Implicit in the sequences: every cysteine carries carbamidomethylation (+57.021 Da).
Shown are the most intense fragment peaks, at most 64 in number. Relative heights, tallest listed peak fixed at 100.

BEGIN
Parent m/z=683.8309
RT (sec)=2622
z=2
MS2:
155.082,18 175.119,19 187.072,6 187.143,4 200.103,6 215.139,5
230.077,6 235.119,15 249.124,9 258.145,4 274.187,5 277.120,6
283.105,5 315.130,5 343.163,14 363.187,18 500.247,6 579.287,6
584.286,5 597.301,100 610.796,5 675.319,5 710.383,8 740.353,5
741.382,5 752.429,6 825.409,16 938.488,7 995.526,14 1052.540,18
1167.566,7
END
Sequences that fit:
1. GAADGGLDIPHSEK	near certain, 99%
Molecular formula: C57H91N17O22
Intensity explained: 76%
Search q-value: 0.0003
Order taken from the database: G1-A3, S12-K14
Peak identities:
187.072,int. AD
200.103,b3
230.077,int. DGG
235.119,int. PH
258.145,y2-H2O
315.130,b4
343.163,int. DGGL
363.187,y3
500.247,y4
579.287,y5-H2O
584.286,y11(2+)
597.301,y5
610.796,y12-H2O(2+)
675.319,precursor-NH3(2+)
710.383,y6
825.409,y7
938.488,y8
995.526,y9
1052.540,y10
1167.566,y11

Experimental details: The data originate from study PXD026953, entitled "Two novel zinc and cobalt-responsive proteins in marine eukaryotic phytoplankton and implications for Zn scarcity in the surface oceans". Protease used: trypsin. Acquired on Q Exactive.